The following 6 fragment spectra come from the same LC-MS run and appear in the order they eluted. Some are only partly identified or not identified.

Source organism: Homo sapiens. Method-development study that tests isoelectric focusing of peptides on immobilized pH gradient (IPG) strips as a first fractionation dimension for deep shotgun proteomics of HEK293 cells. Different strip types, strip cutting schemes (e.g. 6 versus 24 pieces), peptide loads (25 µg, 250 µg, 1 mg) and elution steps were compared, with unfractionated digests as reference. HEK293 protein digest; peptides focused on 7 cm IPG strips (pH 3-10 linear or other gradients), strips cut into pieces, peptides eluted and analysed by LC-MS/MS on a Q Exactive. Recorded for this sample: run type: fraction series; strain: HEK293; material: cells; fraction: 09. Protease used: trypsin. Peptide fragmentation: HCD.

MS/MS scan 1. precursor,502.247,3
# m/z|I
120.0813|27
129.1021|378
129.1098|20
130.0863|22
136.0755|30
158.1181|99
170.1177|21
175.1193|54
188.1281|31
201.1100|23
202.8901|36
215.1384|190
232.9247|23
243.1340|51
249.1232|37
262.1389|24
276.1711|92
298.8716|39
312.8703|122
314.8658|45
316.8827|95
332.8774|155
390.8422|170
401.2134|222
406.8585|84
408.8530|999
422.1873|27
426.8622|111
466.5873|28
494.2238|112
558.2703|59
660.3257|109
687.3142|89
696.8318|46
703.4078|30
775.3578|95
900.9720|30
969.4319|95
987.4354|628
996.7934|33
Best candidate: IQ[Deamidated]FKPDDGTTPER
Reliability: very high, 99%
From protein: Far upstream element-binding protein 1 (FUBP1, Q96AE4)
Neutral mass: 1503.719 Da
Order not fixed by the main ion series: I1-Q2, P5-D6, G8-T10, P11-E12
Peaks accounted for: 175.1193: y1, 401.2134: y3, 201.1100: y3 2+, 660.3257: y6, 775.3578: y7, 987.4354: y9, 494.2238: y9 2+, 558.2703: y10 2+, 243.1340: b2, 969.4319: y9-H2O, 687.3142: y12-H2O 2+, 215.1384: a2, 120.0813: Imm-F

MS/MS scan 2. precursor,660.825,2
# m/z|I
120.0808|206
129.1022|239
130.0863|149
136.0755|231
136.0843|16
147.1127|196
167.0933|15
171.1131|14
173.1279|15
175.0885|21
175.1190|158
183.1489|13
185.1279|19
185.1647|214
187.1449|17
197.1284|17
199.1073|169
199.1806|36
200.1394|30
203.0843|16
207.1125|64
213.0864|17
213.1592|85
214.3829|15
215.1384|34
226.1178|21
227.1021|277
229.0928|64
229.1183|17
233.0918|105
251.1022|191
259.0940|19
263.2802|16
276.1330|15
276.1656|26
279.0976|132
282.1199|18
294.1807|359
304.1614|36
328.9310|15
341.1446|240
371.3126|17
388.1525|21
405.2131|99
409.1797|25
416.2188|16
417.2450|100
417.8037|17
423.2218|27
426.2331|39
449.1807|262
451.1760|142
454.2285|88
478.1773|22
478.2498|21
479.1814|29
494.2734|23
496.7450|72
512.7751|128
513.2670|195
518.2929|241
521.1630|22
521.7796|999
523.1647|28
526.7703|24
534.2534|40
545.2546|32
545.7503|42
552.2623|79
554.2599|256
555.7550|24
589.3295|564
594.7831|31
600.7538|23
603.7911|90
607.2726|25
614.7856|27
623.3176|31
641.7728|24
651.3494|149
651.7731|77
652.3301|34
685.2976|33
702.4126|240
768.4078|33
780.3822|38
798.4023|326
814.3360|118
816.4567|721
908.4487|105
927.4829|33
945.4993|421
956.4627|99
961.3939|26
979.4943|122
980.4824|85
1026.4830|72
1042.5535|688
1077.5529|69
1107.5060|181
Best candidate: YN[Deamidated]PENLATLER
Reliability: very high, 99%
From protein: Eukaryotic translation initiation factor 3 subunit K (EIF3K, Q9UBQ5)
Neutral mass: 1319.635 Da
Order not fixed by the main ion series: Y1-N2
Peaks accounted for: 175.1190: y1, 304.1614: y2, 417.2450: y3, 518.2929: y4, 589.3295: y5, 702.4126: y6, 816.4567: y7, 945.4993: y8, 1042.5535: y9, 521.7796: y9 2+, 279.0976: b2, 927.4829: y8-H2O, 512.7751: y9-H2O 2+, 513.2670: y9-NH3 2+, 251.1022: a2, 185.1279: internal LA, 187.1449: internal TL-CO, 197.1284: internal TL-H2O, 199.1073: internal PE-CO, 213.0864: internal N[Deamidated]P, 215.1384: internal TL, 227.1021: internal PE, 341.1446: internal PEN, 454.2285: internal PENL, 136.0755: Imm-Y

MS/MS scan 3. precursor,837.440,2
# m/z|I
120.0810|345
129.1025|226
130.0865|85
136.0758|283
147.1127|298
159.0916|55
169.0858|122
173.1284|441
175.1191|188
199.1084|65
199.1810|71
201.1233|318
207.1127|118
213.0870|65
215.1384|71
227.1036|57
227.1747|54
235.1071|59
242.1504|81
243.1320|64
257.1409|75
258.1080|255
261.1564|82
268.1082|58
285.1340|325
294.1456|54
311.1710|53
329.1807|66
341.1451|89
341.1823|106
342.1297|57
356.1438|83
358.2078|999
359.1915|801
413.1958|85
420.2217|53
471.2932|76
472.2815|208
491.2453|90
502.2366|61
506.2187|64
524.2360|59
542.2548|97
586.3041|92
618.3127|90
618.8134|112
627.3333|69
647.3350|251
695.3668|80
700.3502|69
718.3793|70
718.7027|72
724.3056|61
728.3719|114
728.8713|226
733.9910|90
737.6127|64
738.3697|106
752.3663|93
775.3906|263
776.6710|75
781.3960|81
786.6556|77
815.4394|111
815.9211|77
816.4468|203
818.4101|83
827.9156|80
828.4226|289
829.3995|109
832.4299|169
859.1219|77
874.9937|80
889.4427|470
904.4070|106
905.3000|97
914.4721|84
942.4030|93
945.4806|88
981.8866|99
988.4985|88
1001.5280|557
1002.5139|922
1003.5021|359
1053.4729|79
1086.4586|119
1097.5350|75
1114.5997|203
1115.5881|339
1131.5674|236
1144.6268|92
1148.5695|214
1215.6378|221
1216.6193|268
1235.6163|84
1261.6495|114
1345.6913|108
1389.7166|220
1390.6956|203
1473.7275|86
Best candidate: SIQETLGESGSLLPN[Deamidated]K
Reliability: moderate, 80%
Runners-up: SIQETLGESGSLLPNK via the M+1 peak - very low, 5%
From protein: Small ribosomal subunit protein mS37 (CHCHD1, Q96BP2)
Neutral mass: 1672.865 Da
Peaks accounted for (best match): 147.1127: y1, 359.1915: y3, 472.2815: y4, 816.4468: y8, 945.4806: y9, 1002.5139: y10, 1115.5881: y11, 1216.6193: y12, 1345.6913: y13, 1473.7275: y14, 201.1233: b2, 329.1807: b3, 129.1025: y1-H2O, 130.0865: y1-NH3, 341.1823: y3-H2O, 728.3719: y14-H2O 2+, 728.8713: y14-NH3 2+, 311.1710: b3-H2O, 542.2548: b5-NH3, 173.1284: a2, 828.4226: parent-H2O 2+

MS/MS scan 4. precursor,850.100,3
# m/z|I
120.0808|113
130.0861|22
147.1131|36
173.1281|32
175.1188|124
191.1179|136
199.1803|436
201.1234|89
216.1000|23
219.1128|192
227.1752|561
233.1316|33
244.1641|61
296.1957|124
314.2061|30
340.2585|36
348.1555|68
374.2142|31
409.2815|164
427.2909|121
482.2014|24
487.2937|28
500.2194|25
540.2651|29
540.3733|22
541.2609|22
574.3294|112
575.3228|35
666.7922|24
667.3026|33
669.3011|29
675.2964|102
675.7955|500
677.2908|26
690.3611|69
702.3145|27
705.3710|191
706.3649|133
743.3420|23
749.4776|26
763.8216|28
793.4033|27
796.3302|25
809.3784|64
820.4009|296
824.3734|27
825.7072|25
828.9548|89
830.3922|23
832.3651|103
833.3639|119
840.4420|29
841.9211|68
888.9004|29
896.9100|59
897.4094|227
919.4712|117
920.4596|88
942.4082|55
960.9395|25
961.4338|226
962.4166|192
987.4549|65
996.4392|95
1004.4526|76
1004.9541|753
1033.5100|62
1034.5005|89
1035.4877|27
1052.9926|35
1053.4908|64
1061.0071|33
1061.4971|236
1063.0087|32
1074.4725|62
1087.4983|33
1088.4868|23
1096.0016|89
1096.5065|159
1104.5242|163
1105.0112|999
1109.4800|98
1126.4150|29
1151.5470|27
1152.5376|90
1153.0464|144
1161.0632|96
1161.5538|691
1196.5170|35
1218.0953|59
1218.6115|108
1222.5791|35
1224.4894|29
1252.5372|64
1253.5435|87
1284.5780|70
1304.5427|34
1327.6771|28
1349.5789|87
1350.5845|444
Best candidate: LLISLSQGN[Deamidated]RDESTNVDMSLAQR
Reliability: low, 55%
Runners-up: LLISLSQGNRDESTN[Deamidated]VDMSLAQR - very low, 30%; LLISLSQ[Deamidated]GNRDESTNVDMSLAQR - very low, 15%
The doubt is over which residue is modified.
From protein: Annexin A11 (ANXA11, P50995)
Neutral mass: 2547.278 Da
Peaks accounted for (best match): 175.1188: y1, 374.2142: y3, 487.2937: y4, 574.3294: y5, 705.3710: y6, 820.4009: y7, 919.4712: y8, 1033.5100: y9, 897.4094: y16 2+, 961.4338: y17 2+, 1004.9541: y18 2+, 1061.4971: y19 2+, 1105.0112: y20 2+, 1161.5538: y21 2+, 1218.0953: y22 2+, 227.1752: b2, 340.2585: b3, 427.2909: b4, 540.3733: b5, 1327.6771: b12, 667.3026: y12-NH3 2+, 888.9004: y16-NH3 2+, 996.4392: y18-NH3 2+, 1052.9926: y19-NH3 2+, 1096.0016: y20-H2O 2+, 1096.5065: y20-NH3 2+, 1152.5376: y21-H2O 2+, 1153.0464: y21-NH3 2+, 409.2815: b4-H2O, 199.1803: a2, 173.1281: internal IS-CO, 201.1234: internal IS, 216.1000: internal SQ, 296.1957: internal LIS-H2O, 314.2061: internal LIS, 1053.4908: y19-NH3 2+ M+1

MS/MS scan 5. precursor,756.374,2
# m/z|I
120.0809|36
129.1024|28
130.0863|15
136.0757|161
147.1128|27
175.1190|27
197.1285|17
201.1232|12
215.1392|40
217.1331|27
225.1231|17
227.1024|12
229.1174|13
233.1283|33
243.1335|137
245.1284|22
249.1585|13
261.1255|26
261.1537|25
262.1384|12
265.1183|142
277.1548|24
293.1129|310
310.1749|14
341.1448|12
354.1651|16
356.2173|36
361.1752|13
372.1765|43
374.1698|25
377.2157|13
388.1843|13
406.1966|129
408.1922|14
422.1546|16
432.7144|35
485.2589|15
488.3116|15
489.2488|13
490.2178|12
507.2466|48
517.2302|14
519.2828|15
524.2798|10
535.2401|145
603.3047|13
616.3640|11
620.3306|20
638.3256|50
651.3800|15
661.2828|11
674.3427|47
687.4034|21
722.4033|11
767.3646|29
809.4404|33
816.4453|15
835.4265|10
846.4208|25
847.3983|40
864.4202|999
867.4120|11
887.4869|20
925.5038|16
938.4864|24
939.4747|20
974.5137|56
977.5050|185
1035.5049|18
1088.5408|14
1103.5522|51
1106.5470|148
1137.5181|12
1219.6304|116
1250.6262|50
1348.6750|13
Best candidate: YQ[Deamidated]LEIPENFTTR
Reliability: very high, 99%
From protein: DNA mismatch repair protein Msh6 (MSH6, P52701)
Neutral mass: 1510.733 Da
Order not fixed by the main ion series: none
Peaks accounted for: 175.1190: y1, 377.2157: y3, 524.2798: y4, 638.3256: y5, 767.3646: y6, 864.4202: y7, 432.7144: y7 2+, 977.5050: y8, 1106.5470: y9, 1219.6304: y10, 1348.6750: y11, 293.1129: b2, 406.1966: b3, 535.2401: b4, 847.3983: y7-NH3, 1088.5408: y9-H2O, 388.1843: b3-H2O, 517.2302: b4-H2O, 265.1183: a2, 507.2466: a4, 215.1392: internal Q[Deamidated]L-CO, 227.1024: internal PE, 243.1335: internal Q[Deamidated]L, 341.1448: internal PEN, 354.1651: internal Q[Deamidated]LE-H2O, 356.2173: internal LEI, 372.1765: internal Q[Deamidated]LE, 485.2589: internal Q[Deamidated]LEI, 120.0809: Imm-F, 136.0757: Imm-Y

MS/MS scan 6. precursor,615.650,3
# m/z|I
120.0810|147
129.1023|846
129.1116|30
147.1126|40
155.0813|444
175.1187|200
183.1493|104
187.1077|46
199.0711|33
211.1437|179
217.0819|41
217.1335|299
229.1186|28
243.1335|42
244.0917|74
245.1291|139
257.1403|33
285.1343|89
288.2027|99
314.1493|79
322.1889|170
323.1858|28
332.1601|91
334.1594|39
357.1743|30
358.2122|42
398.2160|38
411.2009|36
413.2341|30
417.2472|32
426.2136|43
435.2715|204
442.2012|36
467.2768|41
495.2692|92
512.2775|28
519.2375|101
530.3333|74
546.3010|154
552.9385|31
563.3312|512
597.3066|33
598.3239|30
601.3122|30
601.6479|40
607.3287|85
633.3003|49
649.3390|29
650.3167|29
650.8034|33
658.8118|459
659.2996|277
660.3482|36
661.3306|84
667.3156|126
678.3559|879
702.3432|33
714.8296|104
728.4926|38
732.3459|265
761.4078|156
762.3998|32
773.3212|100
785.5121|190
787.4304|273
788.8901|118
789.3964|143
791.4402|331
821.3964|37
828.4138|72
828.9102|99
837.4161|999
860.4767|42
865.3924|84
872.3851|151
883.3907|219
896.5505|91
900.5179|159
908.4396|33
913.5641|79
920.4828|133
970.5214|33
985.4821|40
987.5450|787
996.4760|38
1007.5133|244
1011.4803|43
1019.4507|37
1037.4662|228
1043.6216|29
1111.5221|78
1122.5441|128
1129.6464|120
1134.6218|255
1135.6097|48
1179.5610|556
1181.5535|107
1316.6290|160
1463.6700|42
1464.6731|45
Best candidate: [Carbamyl]-KPLFHGDSEIDQLFR
Reliability: very high, 99%
From protein: Cyclin-dependent kinase 1 (CDK1, P06493)
Neutral mass: 1843.928 Da
Order not fixed by the main ion series: none
Peaks accounted for: 175.1187: y1, 322.1889: y2, 435.2715: y3, 563.3312: y4, 678.3559: y5, 791.4402: y6, 920.4828: y7, 1007.5133: y8, 1122.5441: y9, 1179.5610: y10, 1316.6290: y11, 658.8118: y11 2+, 732.3459: y12 2+, 788.8901: y13 2+, 837.4161: y14 2+, 546.3010: y4-NH3, 660.3482: y5-H2O, 661.3306: y5-NH3, 828.4138: y14-H2O 2+, 828.9102: y14-NH3 2+, 649.3390: b5-NH3, 821.3964: b7-NH3, 411.2009: b7-NH3 2+, 1037.4662: b9-NH3, 519.2375: b9-NH3 2+, 183.1493: internal PL-CO, 199.0711: internal SE-H2O, 211.1437: internal PL, 217.0819: internal SE, 229.1186: internal ID, 243.1335: internal EI, 244.0917: internal DQ, 257.1403: internal FH-CO, 285.1343: internal FH, 357.1743: internal IDQ, 358.2122: internal PLF, 398.2160: internal LFH, 495.2692: internal PLFH, 667.3156: internal PLFHGD, 120.0810: Imm-F, 129.1116: Imm-R, 789.3964: y13 2+ M+1